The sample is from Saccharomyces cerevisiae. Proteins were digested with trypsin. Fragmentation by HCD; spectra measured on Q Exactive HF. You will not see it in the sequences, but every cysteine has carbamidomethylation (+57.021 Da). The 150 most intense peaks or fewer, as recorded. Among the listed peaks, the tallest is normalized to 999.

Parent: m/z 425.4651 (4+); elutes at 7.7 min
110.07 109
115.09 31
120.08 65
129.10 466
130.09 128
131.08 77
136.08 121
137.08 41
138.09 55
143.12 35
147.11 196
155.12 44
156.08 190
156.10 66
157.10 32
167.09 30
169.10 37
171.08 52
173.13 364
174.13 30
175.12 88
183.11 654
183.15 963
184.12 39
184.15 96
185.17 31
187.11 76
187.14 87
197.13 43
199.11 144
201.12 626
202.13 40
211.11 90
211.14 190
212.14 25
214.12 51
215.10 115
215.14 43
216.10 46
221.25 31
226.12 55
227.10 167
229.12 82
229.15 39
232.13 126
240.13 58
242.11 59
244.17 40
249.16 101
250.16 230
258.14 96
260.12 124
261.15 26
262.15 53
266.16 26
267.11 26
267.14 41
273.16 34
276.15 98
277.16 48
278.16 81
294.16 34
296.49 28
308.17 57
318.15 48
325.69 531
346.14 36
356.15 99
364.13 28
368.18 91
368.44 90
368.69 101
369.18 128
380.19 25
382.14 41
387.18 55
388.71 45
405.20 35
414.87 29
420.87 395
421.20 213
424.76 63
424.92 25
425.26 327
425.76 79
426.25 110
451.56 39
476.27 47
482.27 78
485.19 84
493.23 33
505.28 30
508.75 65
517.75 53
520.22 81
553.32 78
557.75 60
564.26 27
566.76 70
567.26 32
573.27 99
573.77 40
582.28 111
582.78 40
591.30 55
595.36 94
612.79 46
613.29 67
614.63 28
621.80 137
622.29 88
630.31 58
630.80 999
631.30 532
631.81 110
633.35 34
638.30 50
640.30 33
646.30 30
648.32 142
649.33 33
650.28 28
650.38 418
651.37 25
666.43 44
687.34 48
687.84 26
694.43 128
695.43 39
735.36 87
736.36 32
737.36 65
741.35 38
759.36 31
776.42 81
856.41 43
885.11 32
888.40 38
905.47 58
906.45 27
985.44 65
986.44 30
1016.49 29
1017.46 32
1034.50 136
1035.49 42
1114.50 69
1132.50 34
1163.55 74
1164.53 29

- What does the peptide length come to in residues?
  14 amino acid residues.

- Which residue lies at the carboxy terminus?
  Lysine, written K.

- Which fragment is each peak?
  147.11,y1 +K
276.15,y2 +E
405.20,y3 +E
520.22,y4 +D
648.32,y5 +K
776.42,y6 +K
388.71,y6 2+
905.47,y7 +E
1034.50,y8 +E
517.75,y8 2+
1163.55,y9 +E
582.28,y9 2+
630.80,y10 2+ +P
420.87,y10 3+
687.34,y11 2+ +I
368.44,y12 4+ +P
229.12,b2 +EV
129.10,y1-H2O
130.09,y1-NH3
258.14,y2-H2O
387.18,y3-H2O
630.31,y5-H2O
380.19,y6-NH3 2+
1016.49,y8-H2O
1017.46,y8-NH3
508.75,y8-H2O 2+
573.27,y9-H2O 2+
621.80,y10-H2O 2+
622.29,y10-NH3 2+
211.11,b2-H2O
201.12,a2
356.15,int PEE
485.19,int PEEE
613.29,int PEEEK
202.13,a2 iso1
368.69,y12 4+ iso1
421.20,y10 3+ iso1
573.77,y9-H2O 2+ iso1
582.78,y9 2+ iso1
631.30,y10 2+ iso1
631.81,y10 2+ iso2
649.33,y5 iso1
687.84,y11 2+ iso1
1035.49,y8 iso1

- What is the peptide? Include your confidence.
  EVPIPEEEKKDEEK
Certainty: secure